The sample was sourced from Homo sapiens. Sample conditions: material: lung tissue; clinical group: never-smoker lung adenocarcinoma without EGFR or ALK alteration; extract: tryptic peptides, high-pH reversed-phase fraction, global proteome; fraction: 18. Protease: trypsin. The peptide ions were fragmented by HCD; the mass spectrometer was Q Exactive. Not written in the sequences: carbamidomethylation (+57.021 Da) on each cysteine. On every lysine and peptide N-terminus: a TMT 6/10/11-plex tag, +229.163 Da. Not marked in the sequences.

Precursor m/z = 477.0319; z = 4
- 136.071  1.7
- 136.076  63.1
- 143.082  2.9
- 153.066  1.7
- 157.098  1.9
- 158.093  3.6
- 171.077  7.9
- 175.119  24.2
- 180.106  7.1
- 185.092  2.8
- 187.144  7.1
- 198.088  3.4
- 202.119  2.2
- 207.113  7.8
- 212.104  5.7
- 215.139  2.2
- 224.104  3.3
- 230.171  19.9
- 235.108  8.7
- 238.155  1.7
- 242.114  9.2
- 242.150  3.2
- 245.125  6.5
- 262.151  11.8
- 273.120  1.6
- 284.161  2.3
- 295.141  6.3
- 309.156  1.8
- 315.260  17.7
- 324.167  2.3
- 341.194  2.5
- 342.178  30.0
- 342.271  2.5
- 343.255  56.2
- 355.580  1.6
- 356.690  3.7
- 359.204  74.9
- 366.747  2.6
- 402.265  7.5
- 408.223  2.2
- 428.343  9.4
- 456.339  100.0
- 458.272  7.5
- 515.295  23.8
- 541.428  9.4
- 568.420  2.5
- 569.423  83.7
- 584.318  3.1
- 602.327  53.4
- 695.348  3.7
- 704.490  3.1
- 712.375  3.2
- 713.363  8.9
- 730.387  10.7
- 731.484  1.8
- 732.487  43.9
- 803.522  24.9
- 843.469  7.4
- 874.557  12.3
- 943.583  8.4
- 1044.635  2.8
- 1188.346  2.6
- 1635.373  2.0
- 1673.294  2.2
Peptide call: LLIYAASTLQSGVPSR, probability 99%
Mods: only the fixed ones | Chemical formula: C83[13C]4H146N21[15N]O25 | Calculated monoisotopic mass: 1904.0934 Da | Precursor mass error: +2.7 ppm | Bonds covered: 14 of 15 | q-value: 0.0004 | Observed mass: 1904.098 Da
Peaks accounted for:
- 136.071  1.7 (?)
- 136.076  63.1 (imm. Y)
- 143.082  2.9 (int(AA))
- 153.066  1.7 (?)
- 157.098  1.9 (int(GV))
- 158.093  3.6 (y1-NH3)
- 171.077  7.9 (?)
- 175.119  24.2 (y1)
- 180.106  7.1 (y3++)
- 185.092  2.8 (int(PS))
- 187.144  7.1 (int(TL-CO))
- 198.088  3.4 (?)
- 202.119  2.2 (?)
- 207.113  7.8 (int(YA-CO))
- 212.104  5.7 (?)
- 215.139  2.2 (int(TL))
- 224.104  3.3 (?)
- 230.171  19.9 (cleaved tag)
- 235.108  8.7 (int(YA))
- 238.155  1.7 (?)
- 242.114  9.2 (?)
- 242.150  3.2 (int(LQ))
- 245.125  6.5 (y2-NH3)
- 262.151  11.8 (y2)
- 273.120  1.6 (int(QSG))
- 284.161  2.3 (int(VPS))
- 295.141  6.3 (?)
- 309.156  1.8 (?)
- 315.260  17.7 (a1)
- 324.167  2.3 (?)
- 341.194  2.5 (y3-H2O)
- 342.178  30.0 (y3-NH3)
- 342.271  2.5 (?)
- 343.255  56.2 (b1)
- 355.580  1.6 (?)
- 356.690  3.7 (y7-H2O++)
- 359.204  74.9 (y3)
- 366.747  2.6 (?)
- 402.265  7.5 (?)
- 408.223  2.2 (?)
- 428.343  9.4 (a2)
- 456.339  100.0 (b2)
- 458.272  7.5 (y4)
- 515.295  23.8 (y5)
- 541.428  9.4 (a3)
- 568.420  2.5 (?)
- 569.423  83.7 (b3)
- 584.318  3.1 (y6-H2O)
- 602.327  53.4 (y6)
- 695.348  3.7 (?)
- 704.490  3.1 (a4)
- 712.375  3.2 (y7-H2O)
- 713.363  8.9 (y7-NH3)
- 730.387  10.7 (y7)
- 731.484  1.8 (?)
- 732.487  43.9 (b4)
- 803.522  24.9 (b5)
- 843.469  7.4 (y8)
- 874.557  12.3 (b6)
- 943.583  8.4 (b7-H2O)
- 1044.635  2.8 (b8-H2O)
- 1188.346  2.6 (?)
- 1635.373  2.0 (?)
- 1673.294  2.2 (?)